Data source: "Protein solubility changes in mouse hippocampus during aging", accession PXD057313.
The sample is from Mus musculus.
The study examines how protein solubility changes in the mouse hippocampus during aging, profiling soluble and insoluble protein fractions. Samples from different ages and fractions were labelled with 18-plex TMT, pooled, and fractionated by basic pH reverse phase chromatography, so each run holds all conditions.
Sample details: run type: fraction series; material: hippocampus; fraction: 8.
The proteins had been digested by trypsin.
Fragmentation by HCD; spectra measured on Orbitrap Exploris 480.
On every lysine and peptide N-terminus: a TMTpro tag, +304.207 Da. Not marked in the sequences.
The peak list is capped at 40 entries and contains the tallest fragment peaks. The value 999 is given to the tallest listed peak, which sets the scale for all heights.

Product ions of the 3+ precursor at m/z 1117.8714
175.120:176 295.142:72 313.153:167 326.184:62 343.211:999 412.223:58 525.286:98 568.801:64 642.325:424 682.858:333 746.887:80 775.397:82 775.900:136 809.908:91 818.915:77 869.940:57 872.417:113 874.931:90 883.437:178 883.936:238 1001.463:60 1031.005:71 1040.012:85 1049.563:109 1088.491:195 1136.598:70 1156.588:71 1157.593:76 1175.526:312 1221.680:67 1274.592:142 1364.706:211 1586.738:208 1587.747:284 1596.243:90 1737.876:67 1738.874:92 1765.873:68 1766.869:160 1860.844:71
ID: RAASETESLDQGSEPSQVSSETEPSDPAR
Estimated probability: 99%
Mods: only the fixed ones; Precursor mass error: +7.5 ppm; Intensity explained: 88%; Bonds covered: 15 of 28; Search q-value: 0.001; Organism: Mus musculus; Neutral mass: 3350.592 Da
Peaks accounted for:
175.120 176 y1
295.142 72 ?
313.153 167 y6-NH3(2+)
326.184 62 y3-NH3
343.211 999 y3
412.223 58 PSQV internal
525.286 98 b7(2+)
568.801 64 b8(2+)
642.325 424 y6
682.858 333 b10(2+)
746.887 80 b11(2+)
775.397 82 b12(2+)
775.900 136 b12(2+) M+1
809.908 91 b13-H2O(2+)
818.915 77 b13(2+)
869.940 57 ?
872.417 113 y8
874.931 90 b14-NH3(2+)
883.437 178 b14(2+)
883.936 238 b14(2+) M+1
1001.463 60 y9
1031.005 71 b17-NH3(2+)
1040.012 85 ?
1049.563 109 b7
1088.491 195 y10
1136.598 70 b8
1156.588 71 ?
1157.593 76 ?
1175.526 312 y11
1221.680 67 ?
1274.592 142 y12
1364.706 211 b10
1586.738 208 y15
1587.747 284 y15 M+1
1596.243 90 ?
1737.876 67 a14
1738.874 92 a14 M+1
1765.873 68 b14
1766.869 160 ?
1860.844 71 ?